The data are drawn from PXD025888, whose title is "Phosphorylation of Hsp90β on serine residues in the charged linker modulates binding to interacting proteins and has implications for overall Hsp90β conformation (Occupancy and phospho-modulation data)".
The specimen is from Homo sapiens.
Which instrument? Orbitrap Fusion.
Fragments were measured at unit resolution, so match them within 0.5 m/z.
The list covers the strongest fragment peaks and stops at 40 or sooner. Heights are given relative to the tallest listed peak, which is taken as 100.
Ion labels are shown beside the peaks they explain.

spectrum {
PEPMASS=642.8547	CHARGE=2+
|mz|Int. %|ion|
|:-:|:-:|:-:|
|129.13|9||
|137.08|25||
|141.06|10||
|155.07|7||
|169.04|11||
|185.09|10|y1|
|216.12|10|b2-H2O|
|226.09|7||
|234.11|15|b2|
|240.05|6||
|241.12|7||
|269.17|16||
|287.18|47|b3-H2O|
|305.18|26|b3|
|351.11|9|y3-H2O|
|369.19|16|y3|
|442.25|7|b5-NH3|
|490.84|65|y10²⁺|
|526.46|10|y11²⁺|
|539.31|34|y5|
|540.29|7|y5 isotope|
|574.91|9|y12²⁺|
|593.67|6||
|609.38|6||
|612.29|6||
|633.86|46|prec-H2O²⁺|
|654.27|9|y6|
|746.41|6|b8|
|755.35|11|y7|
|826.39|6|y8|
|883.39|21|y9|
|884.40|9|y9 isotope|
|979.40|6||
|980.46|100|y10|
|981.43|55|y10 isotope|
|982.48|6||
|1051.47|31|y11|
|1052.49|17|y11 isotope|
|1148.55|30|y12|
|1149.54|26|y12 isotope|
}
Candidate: K[+8.0142]PAPGATDAVPSR[+10.0083] (confidence 0.99)
Modifications: a heavy SILAC label on K1 and a heavy SILAC label on R13